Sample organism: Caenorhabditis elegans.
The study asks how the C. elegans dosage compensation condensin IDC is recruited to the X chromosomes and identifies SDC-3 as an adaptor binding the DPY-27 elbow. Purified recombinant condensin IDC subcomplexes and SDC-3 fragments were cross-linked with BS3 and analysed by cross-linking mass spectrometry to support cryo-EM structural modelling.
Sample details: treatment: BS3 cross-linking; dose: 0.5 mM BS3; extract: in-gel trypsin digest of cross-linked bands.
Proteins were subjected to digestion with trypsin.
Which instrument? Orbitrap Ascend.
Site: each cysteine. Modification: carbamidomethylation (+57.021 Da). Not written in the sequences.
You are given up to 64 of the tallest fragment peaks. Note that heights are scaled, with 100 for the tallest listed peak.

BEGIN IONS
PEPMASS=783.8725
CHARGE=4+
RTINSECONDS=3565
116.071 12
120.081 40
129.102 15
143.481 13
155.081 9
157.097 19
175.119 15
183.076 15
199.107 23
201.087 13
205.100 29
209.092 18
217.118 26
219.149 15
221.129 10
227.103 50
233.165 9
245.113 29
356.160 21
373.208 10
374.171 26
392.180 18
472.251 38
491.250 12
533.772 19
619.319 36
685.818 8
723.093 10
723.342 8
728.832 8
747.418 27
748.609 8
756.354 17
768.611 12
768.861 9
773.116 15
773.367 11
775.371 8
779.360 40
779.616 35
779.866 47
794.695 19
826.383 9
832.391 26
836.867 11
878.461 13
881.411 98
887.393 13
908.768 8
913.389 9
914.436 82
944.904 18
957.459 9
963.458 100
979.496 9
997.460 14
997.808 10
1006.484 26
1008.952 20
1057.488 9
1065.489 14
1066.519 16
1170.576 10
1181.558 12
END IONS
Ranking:
#1 [Acetyl]-TTFVFLDHLKDTDTSGMDSTMKFPAER - 85%
Modifications: acetylation on the N-terminus
Elemental formula: C137H210N34O46S2
Monoisotopic mass: 3131.4580 Da
Share of listed intensity explained: 71%
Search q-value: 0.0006
Taxon: Caenorhabditis elegans
Measured neutral mass: 3131.461 Da
Peak annotations: 175.119 [y1+] | 472.251 [y4+] | 619.319 [y5+] | 747.418 [y6+] | 878.461 [y7+] | 979.496 [y8+] | 533.772 [y9++] | 1181.558 [y10+] | 728.832 [y13++] | 779.360 [y14++] | 836.867 [y15++] | 887.393 [y16++] | 944.904 [y17++] | 1008.952 [y18++] | 1065.489 [y19++] | 756.354 [y20+++] | 794.695 [y21+++] | 832.391 [y22+++] | 881.411 [y23+++] | 914.436 [y24+++] | 963.458 [y25+++] | 245.113 [b2+] | 392.180 [b3+] | 491.250 [b4+] | 227.103 [b2-H2O+] | 374.171 [b3-H2O+] | 116.071 [a1+] | 217.118 [a2+] | 779.616 [p-NH3++++] | 183.076 [internal AE-H2O] | 201.087 [internal AE] | 120.081 [imm(F)] | 779.866 [p-NH3++++ M+1]